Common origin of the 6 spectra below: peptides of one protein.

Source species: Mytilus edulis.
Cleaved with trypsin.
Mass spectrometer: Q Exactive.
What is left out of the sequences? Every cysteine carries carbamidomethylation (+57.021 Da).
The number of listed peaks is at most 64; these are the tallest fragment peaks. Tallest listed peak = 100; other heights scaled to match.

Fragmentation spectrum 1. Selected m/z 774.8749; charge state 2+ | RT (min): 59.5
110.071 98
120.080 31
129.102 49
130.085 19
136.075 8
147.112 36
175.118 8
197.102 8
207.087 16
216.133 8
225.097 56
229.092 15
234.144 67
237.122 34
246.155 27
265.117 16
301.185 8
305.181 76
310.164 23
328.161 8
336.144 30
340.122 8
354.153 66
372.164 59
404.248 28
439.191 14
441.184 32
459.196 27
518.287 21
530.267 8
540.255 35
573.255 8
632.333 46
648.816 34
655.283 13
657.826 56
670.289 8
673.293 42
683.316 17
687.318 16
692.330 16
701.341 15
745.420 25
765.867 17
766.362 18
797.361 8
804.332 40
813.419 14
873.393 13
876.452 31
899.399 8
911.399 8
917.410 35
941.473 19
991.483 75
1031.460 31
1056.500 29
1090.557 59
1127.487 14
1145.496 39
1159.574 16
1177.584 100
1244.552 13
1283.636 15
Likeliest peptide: FSHSVDMINNVASK, secure
Annotation:
- immonium H, 110.071
- immonium F, 120.080
- y1-H2O, 129.102
- y1-NH3, 130.085
- y1, 147.112
- internal SH-CO, 197.102
- internal SH-H2O, 207.087
- y2-H2O, 216.133
- internal SH, 225.097
- internal NN, 229.092
- y2, 234.144
- y3, 305.181
- internal NNV, 328.161
- b3-H2O, 354.153
- b3, 372.164
- y4, 404.248
- internal HSVD, 439.191
- b4-H2O, 441.184
- b4, 459.196
- y5, 518.287
- b5-H2O, 540.255
- b10^2+, 573.255
- y6, 632.333
- y12-H2O^2+, 648.816
- b6-H2O, 655.283
- y12^2+, 657.826
- b6, 673.293
- y13-H2O^2+, 692.330
- y13^2+, 701.341
- y7, 745.420
- precursor-H2O^2+, 765.867
- precursor-NH3^2+, 766.362
- b7, 804.332
- y8, 876.452
- b8-H2O, 899.399
- b8, 917.410
- y9, 991.483
- b9, 1031.460
- y10, 1090.557
- b10-H2O, 1127.487
- b10, 1145.496
- y11-H2O, 1159.574
- y11, 1177.584
- b11, 1244.552

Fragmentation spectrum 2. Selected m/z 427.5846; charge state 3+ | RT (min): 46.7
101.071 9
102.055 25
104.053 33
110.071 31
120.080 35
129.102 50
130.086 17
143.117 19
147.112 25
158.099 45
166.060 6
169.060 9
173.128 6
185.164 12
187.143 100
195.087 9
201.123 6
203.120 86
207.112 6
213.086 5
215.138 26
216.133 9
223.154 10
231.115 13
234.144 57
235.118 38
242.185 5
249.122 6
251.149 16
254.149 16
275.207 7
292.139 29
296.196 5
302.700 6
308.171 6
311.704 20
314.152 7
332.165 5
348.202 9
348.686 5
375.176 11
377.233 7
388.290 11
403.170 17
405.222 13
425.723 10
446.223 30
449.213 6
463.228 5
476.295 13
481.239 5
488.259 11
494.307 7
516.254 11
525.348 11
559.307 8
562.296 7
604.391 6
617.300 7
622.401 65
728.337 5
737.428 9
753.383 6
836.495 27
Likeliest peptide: MVTIVDPHLKK, secure
Annotation:
- immonium M, 104.053
- immonium H, 110.071
- y1-H2O, 129.102
- y1-NH3, 130.086
- y1, 147.112
- a2, 203.120
- b2, 231.115
- y2, 275.207
- y5^2+, 311.704
- b3-H2O, 314.152
- b3, 332.165
- internal PHL, 348.202
- y3, 388.290
- internal VDPH, 449.213
- internal DPHL, 463.228
- internal PHLK, 476.295
- y4, 525.348
- b10-NH3^2+, 559.307
- y5, 622.401
- y6, 737.428
- y7, 836.495

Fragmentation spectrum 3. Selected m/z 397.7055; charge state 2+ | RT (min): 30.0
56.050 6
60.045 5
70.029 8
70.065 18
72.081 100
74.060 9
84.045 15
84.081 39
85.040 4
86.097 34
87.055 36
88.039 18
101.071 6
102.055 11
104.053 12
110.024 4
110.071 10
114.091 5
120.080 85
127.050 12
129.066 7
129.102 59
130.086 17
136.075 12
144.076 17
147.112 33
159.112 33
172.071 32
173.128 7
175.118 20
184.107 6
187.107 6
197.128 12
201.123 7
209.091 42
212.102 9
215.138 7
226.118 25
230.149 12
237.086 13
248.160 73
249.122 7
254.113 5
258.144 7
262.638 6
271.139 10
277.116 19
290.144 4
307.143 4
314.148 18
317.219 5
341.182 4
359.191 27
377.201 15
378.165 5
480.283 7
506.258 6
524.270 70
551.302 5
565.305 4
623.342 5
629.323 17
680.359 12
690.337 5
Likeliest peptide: NGVFETK, secure
Annotation:
- immonium V, 72.081
- immonium T, 74.060
- immonium E-H2O, 84.045
- immonium K-NH3, 84.081
- a1, 87.055
- immonium E, 102.055
- immonium F, 120.080
- y1-H2O, 129.102
- y1-NH3, 130.086
- a2, 144.076
- y1, 147.112
- b2, 172.071
- y2-H2O, 230.149
- y2, 248.160
- internal FE-CO, 249.122
- b3-NH3, 254.113
- y4^2+, 262.638
- b3, 271.139
- internal FE, 277.116
- y3-H2O, 359.191
- y3, 377.201
- internal FET, 378.165
- y4-H2O, 506.258
- y4, 524.270
- y5, 623.342
- y6, 680.359

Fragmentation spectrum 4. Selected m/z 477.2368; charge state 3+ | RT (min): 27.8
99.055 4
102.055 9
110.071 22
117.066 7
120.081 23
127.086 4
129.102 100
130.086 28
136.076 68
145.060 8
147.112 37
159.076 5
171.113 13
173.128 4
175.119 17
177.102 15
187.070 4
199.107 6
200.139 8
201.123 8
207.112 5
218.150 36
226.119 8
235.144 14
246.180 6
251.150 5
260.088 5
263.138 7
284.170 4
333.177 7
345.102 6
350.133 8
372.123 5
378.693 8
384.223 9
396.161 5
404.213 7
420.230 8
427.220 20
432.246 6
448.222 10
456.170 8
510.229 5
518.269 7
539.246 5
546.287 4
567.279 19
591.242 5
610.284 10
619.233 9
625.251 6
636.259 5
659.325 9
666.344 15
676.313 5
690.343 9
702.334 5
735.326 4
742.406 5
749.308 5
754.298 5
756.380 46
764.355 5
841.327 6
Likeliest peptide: KDDNYKVYADAK, secure
Annotation:
- y1-H2O, 129.102
- y1-NH3, 130.086
- immonium Y, 136.076
- y1, 147.112
- y2-H2O, 200.139
- y2-NH3, 201.123
- y2, 218.150
- b2-H2O, 226.119
- y3, 333.177
- internal DDN, 345.102
- internal YAD, 350.133
- y4, 404.213
- b4-NH3, 456.170
- y5, 567.279
- b5-NH3, 619.233
- b5, 636.259
- y6, 666.344
- b6, 764.355

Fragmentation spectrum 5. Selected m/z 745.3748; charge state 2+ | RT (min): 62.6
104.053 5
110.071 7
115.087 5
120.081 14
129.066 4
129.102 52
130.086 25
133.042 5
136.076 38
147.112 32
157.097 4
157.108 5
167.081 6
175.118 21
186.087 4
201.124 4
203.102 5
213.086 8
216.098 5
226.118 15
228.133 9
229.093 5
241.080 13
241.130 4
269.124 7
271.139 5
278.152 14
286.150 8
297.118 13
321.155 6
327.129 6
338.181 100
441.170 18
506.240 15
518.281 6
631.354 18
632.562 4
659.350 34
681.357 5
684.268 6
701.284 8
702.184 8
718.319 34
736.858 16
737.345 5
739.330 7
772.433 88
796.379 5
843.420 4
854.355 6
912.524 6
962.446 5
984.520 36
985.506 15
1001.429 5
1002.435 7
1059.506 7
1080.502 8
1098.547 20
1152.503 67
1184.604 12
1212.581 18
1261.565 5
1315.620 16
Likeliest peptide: REPYLLPDNNMK, secure
Annotation:
- immonium M, 104.053
- y1-H2O, 129.102
- y1-NH3, 130.086
- immonium Y, 136.076
- y1, 147.112
- internal PD, 213.086
- internal NN, 229.093
- b2-NH3, 269.124
- y2, 278.152
- b2, 286.150
- internal PDN, 327.129
- internal PDNN, 441.170
- y4, 506.240
- a5, 631.354
- b5, 659.350
- y6-NH3, 701.284
- y6, 718.319
- precursor-NH3^2+, 736.858
- b6, 772.433
- b8, 984.520
- b9, 1098.547
- a10, 1184.604
- b10, 1212.581
- y11-H2O, 1315.620

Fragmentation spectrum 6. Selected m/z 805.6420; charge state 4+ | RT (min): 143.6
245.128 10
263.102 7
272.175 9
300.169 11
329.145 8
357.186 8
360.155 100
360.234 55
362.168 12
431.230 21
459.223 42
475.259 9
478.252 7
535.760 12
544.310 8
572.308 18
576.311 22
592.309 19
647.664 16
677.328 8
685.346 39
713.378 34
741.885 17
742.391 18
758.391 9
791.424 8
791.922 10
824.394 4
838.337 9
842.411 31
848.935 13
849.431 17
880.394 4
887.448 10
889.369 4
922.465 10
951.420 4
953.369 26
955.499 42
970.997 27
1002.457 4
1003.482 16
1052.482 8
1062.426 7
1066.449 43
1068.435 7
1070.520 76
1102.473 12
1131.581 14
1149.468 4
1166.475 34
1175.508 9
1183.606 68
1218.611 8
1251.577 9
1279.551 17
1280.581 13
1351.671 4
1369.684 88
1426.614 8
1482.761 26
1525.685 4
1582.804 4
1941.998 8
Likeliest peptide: NVDANM(+15.99)DKFDIPFDVIWLDIEHTDGKR, secure
Annotation:
- internal PF, 245.128
- internal FD, 263.102
- internal IW-CO, 272.175
- internal IW, 300.169
- b3, 329.145
- y6^2+, 357.186
- internal PFD, 360.155
- y3, 360.234
- internal FDV, 362.168
- internal PFDV, 459.223
- y4, 475.259
- y8^2+, 478.252
- y9^2+, 535.760
- internal PFDVI, 572.308
- y5, 576.311
- y10^2+, 592.309
- y16^3+, 647.664
- y11^2+, 685.346
- y6, 713.378
- y12^2+, 741.885
- y12^2+ iso1, 742.391
- internal PFDVIW, 758.391
- y13^2+, 791.424
- y13^2+ iso1, 791.922
- y7-H2O, 824.394
- y7, 842.411
- y14^2+, 848.935
- y14^2+ iso1, 849.431
- y15^2+, 922.465
- y8, 955.499
- y16^2+, 970.997
- y9, 1070.520
- b10-CH4SO, 1102.473
- b10-NH3, 1149.468
- b10, 1166.475
- y10, 1183.606
- b11, 1279.551
- y11-H2O, 1351.671
- y11, 1369.684
- y12, 1482.761

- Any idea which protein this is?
  Glucosidase II subunit alpha (MEDL_10364, A0A8S3QER1).

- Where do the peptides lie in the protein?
  NVDANMDKFDIPFDVIWLDIEHTDGKR (382-408), FSHSVDMINNVASK (417-430), MVTIVDPHLKK (434-444), KDDNYKVYADAK (444-455), REPYLLPDNNMK (655-666), NGVFETK (839-845).

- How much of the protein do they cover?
  The sequence coverage is 82 of 903 residues, equal to 9%.